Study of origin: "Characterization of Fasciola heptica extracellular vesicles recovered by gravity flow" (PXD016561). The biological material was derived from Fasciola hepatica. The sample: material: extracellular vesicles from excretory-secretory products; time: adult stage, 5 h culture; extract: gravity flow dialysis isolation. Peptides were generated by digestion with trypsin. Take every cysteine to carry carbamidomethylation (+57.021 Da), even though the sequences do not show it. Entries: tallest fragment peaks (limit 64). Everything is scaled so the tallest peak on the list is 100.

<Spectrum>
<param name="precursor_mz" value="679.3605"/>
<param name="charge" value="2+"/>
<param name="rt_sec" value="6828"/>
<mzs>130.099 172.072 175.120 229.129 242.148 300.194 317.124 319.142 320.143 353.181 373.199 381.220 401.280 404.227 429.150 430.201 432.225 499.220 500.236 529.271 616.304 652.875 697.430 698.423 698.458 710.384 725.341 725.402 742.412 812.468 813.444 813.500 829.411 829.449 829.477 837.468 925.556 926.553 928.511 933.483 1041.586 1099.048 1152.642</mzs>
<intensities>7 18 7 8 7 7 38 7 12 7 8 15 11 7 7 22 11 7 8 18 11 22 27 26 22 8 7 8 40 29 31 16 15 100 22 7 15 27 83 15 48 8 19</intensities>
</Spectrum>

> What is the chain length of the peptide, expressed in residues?
The peptide is 12 residues long.

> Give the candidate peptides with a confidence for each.
1. GMQLVSPEDLLR | 0.99

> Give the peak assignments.
829.449 y7
928.511 y8
1041.586 y9
742.412 y6
317.124 b3
430.201 b4
1152.642 y10-17
529.271 b5
401.280 y3
616.304 b6
175.120 y1
242.148 internal-QL

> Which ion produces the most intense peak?
The peak at m/z 829.449 is assigned to y7, which represents the last 7 residues (SPEDLLR), charge 1+.

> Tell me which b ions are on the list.
b3, b4, b5 and b6.

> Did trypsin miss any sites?
Missed cleavages: none.

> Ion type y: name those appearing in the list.
y1, y3, y6, y7, y8 and y9.